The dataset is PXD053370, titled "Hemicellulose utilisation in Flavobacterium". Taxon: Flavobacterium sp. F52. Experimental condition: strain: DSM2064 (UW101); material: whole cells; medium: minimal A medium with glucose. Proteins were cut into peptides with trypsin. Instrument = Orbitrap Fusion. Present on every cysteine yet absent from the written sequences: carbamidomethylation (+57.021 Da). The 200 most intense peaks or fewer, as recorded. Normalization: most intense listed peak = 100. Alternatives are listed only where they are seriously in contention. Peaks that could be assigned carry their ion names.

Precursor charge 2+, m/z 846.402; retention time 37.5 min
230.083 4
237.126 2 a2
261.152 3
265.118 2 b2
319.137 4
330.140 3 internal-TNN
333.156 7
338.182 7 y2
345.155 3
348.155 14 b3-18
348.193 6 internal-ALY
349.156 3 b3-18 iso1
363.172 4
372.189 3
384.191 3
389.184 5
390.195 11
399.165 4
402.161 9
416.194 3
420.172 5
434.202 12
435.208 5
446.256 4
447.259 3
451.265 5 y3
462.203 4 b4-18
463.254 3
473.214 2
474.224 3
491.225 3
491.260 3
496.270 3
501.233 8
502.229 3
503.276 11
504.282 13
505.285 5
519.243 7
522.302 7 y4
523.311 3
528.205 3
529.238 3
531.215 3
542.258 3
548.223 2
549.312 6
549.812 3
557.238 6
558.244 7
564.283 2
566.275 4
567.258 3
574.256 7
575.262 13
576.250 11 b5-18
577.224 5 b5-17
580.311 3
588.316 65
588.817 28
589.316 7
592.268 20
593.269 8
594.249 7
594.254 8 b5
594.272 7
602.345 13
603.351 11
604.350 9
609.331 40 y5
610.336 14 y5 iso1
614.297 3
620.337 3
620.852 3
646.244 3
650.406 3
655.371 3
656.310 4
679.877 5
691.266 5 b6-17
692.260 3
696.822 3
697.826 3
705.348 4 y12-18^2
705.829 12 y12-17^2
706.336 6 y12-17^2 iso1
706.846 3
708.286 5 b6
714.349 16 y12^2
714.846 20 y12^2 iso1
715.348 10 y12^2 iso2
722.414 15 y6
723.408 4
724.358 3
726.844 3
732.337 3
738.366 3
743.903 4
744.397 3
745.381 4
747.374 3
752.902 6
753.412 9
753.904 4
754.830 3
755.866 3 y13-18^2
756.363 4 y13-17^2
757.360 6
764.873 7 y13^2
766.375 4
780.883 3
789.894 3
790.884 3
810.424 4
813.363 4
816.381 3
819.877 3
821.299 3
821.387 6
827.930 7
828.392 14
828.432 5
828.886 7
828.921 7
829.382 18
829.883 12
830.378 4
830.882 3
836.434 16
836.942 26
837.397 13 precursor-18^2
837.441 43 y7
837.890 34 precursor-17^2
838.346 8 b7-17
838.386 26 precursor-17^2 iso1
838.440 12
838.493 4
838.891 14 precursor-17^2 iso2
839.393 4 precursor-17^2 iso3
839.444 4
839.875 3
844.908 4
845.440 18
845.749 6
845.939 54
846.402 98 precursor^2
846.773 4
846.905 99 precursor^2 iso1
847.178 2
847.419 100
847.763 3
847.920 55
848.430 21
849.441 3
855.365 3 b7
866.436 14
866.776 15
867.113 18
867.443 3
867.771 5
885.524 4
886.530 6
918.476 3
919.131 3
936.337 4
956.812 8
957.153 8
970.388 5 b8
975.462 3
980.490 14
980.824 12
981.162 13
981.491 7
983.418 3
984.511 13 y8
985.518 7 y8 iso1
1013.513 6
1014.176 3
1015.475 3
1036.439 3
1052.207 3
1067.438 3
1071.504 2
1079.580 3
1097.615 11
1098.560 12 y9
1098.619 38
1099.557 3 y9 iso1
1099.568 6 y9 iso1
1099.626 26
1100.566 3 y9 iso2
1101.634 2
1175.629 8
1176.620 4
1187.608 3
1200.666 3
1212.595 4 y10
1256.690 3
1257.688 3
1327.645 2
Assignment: YTTNNNFDISALYR [near certain, 99%]
Modifications: none; Chemical formula: C75H110N20O25; Monoisotopic mass: 1690.7951 Da; Share of listed intensity explained: 34%; Cleavages seen: 11 of 13; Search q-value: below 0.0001; Precursor neutral mass: 1690.789 Da
Likely co-fragmented peptide: ANFTGTPDGLIVIENK [z=2] - b3 = 333.156; y3 = 390.195; b4 = 434.202; b5 = 491.225; b6 = 592.268; y5 = 602.345; y10 = 1097.615